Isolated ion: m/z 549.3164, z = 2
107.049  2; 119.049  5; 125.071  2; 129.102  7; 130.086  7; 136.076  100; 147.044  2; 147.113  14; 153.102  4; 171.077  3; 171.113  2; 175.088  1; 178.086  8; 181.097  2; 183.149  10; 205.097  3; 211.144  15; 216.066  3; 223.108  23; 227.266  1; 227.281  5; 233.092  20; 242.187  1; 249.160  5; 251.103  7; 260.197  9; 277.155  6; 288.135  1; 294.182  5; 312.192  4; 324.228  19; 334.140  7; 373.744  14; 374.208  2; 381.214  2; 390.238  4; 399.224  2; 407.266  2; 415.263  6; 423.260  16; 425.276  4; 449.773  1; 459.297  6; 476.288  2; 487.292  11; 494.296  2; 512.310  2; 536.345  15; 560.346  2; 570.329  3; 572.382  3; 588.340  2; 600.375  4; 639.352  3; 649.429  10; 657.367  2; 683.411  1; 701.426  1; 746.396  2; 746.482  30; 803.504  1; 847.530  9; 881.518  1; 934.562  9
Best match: YSTPLLYLK
Posterior probability: 99%
Precursor mass error: +1.3 ppm | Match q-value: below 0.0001
Peak annotations: 136.076 = imm(Y) | 746.482 = y(6) | 223.108 = a(2) | 233.092 = b(2)-H2O | 324.228 = int(PLL) | 423.260 = y(3) | 536.345 = y(4) | 211.144 = int(PL) | 373.744 = y(6)++ | 147.113 = y(1) | 487.292 = int(PLLY) | 649.429 = y(5) | 183.149 = int(PL-CO) | 260.197 = y(2) | 934.562 = y(8) | 847.530 = y(7) | 129.102 = y(1)-H2O | 251.103 = b(2) | 130.086 = y(1)-NH3 | 334.140 = b(3)-H2O | 277.155 = int(LY) | 415.263 = y(7)-H2O++ | 249.160 = int(LY-CO) | 294.182 = int(TPL-H2O) | 600.375 = int(PLLYL) | 312.192 = int(TPL) | 390.238 = int(LLY) | 425.276 = int(TPLL) | 399.224 = int(STPL) | 657.367 = b(6)-H2O | 242.187 = y(2)-H2O

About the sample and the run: The peptides come from proteins digested with trypsin. How were the ions fragmented? By HCD.